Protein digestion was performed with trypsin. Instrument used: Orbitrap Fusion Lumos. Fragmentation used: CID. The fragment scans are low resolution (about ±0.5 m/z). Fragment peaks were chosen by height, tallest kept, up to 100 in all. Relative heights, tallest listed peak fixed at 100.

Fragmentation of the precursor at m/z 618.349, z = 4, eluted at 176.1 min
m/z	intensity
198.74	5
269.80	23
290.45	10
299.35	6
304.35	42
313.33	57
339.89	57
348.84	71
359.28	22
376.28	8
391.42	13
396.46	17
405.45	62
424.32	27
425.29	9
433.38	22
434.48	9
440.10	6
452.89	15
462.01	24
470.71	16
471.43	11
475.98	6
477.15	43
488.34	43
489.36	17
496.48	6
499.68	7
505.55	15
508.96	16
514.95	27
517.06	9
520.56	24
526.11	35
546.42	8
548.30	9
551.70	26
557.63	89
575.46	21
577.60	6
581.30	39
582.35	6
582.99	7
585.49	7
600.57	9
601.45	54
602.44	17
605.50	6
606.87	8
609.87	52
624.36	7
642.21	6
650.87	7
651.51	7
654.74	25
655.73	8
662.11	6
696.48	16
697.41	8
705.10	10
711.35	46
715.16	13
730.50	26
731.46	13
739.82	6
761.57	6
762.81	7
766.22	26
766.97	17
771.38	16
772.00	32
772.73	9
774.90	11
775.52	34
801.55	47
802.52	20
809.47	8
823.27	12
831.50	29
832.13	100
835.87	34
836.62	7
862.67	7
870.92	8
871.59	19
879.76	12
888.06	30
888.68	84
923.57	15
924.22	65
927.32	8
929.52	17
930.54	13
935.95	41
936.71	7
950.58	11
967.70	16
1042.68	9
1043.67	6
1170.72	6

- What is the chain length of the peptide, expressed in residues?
  Residue count: 20.

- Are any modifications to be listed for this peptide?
  Reportable modification: yes; a TMT 6/10/11-plex tag on the N-terminus.

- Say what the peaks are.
  269.80: b3++, 313.33: b4++, 348.84: b5++, 359.28: y3, 405.45: b6++, 424.32: b2, 425.29: b2 isotope, 462.01: b7++, 477.15: b11+++, 488.34: y4, 489.36: y4 isotope, 514.95: b12+++, 526.11: b8++, 557.63: b13+++, 581.30: b14+++, 601.45: y5, 602.44: y5 isotope, 650.87: b10++, 654.74: y11++, 696.48: b5, 697.41: b5 isotope, 711.35: y12++, 715.16: b11++, 730.50: y6, 731.46: y6 isotope, 771.38: b12++, 774.90: y13++, 801.55: y7, 802.52: y7 isotope, 809.47: b6, 831.50: y14++, 835.87: b13++, 870.92: b14++, 888.06: y15++, 923.57: y16++, 929.52: y8, 930.54: y8 isotope, 935.95: b15++, 1042.68: y9, 1043.67: y9 isotope, 1170.72: y10

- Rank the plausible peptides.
  [TMT6plex]-GHNSALLQIHQLQAELEALR (99%)

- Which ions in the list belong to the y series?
  y3, y4, y5, y6, y7, y8, y9, y10, y11, y12, y13, y14, y15 and y16.

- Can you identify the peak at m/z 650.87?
  The peak at m/z 650.87 is b10++: the first 10 residues (GHNSALLQIH), charge 2+.

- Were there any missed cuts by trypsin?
  No missed sites.